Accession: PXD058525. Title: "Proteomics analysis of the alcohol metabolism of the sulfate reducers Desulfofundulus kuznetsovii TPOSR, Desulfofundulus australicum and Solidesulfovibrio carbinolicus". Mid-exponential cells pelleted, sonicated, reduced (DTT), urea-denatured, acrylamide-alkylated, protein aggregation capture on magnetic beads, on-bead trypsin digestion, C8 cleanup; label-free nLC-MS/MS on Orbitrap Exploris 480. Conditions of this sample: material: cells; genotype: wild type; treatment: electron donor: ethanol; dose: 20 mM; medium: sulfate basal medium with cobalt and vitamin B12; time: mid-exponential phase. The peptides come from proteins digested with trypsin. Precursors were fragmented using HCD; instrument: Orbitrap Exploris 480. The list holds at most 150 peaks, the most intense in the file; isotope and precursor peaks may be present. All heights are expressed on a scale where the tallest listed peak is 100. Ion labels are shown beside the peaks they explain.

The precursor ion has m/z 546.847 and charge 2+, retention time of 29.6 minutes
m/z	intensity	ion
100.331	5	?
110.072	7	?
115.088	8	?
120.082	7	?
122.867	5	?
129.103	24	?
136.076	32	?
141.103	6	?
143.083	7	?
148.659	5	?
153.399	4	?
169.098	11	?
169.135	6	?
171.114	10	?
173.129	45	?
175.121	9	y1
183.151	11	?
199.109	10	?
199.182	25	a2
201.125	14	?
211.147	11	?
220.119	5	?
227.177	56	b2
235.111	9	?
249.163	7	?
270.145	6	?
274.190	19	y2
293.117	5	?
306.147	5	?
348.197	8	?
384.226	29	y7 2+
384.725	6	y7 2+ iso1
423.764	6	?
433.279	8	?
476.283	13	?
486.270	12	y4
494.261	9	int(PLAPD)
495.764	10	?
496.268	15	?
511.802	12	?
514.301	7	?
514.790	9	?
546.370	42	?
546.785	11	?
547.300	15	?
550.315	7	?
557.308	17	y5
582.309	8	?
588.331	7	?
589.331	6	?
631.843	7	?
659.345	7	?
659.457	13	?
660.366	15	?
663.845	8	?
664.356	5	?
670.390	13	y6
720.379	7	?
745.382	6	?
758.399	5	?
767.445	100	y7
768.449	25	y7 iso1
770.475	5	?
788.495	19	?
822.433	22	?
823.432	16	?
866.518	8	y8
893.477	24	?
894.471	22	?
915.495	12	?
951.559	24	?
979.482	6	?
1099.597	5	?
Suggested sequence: LLVPLAPDVR
Est. probability: 99%
Lower-ranked matches: nothing close
Molecular formula: C51H89N13O13; Intensity explained: 33%; Cleavages seen: 7 of 9; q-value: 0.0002; From protein: Ribosomal methyltransferase (C3Y92_08205, A0A4P6HJ50); Location: 17-26; Order not fixed by the main ion series: P7-D8